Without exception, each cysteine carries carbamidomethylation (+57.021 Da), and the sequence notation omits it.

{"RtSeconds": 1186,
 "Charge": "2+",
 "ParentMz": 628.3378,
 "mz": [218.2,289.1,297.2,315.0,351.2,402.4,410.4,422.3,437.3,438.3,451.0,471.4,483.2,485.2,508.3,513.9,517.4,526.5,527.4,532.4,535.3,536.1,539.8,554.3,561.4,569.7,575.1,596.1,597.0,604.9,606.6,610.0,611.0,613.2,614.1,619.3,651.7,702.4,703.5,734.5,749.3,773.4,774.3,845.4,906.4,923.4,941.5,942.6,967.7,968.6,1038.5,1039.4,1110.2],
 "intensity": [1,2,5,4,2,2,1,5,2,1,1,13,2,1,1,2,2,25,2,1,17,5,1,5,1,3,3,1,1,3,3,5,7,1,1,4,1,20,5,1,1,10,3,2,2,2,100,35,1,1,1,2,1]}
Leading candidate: VSQPAAANDLAAK
Reliability: 0.99
Modified residues: none; Theoretical neutral mass: 1254.6568 Da; Error: +3.4 ppm; Share of listed intensity explained: 77%; Backbone bonds with an ion: 7 of 12; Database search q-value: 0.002; Species: Trypanosoma brucei; Observed mass: 1254.661 Da; Residues whose order the peaks leave open: V1-S2, P4-A5, A7-N8, D9-L10, A12-K13
Fragment annotation: 218.2 y(2), 289.1 y(3), 297.2 b(3)-H2O, 471.4 y(10)(2+), 517.4 y(5), 526.5 y(11)-H2O(2+), 535.3 y(11)(2+), 554.3 b(6), 619.3 precursor-H2O(2+), 702.4 y(7), 703.5 y(7) M+1, 773.4 y(8), 774.3 y(8) M+1, 923.4 y(10)-H2O, 941.5 y(10), 942.6 y(10) M+1, 1038.5 b(11)

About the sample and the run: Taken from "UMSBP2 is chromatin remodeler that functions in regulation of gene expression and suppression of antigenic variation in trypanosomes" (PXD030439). Taxonomy: Trypanosoma brucei. Conditions of this sample: material: cell lysate; treatment: affinity pull-down with TbUMSBP2 bait; extract: high-salt eluate, SDS-PAGE gel band, tryptic digest. The proteins underwent trypsin digestion. Fragmentation was carried out by CID, with LTQ Orbitrap as the instrument. Fragment masses are of low resolution, good to about 0.5 m/z.